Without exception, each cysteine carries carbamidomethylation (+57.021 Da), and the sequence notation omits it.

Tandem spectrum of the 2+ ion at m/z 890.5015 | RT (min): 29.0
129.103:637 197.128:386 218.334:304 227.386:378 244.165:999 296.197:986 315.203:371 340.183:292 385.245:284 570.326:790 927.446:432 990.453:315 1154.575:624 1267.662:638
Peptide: LTVAKLNIDQNPGTAPK
Confidence: high
Modified residues: none | Elemental formula: C78H134N22O25 | Theoretical neutral mass: 1778.9890 Da | Bonds covered: 7 of 16 | From protein: Thioredoxin 1 (trxA, P0AA27) | Position in protein: 54-70 | Neutral mass: 1778.988 Da | Order not fixed by the main ion series: L1-A4, N7-I8, D9-N11, P12-T14, P16-K17
Matched peaks: 129.103 -> y1-H2O | 197.128 -> b2-H2O | 244.165 -> y2 | 296.197 -> b3-H2O | 315.203 -> y3 | 385.245 -> b4 | 570.326 -> y6 | 927.446 -> y9 | 1154.575 -> y11 | 1267.662 -> y12

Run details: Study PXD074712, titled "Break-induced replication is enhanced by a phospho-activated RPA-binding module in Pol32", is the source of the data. The study's record names Escherichia coli and Saccharomyces cerevisiae. Conditions of this sample: material: recombinant Trx-Pol32 RBM (aa 248-264) fusion protein expressed in E. coli; treatment: in vitro kinase reaction with TAP-tagged Cdc5. Digestion of the proteins employed trypsin. The fragmentation method was HCD, and the measurements were made on Orbitrap Exploris 480.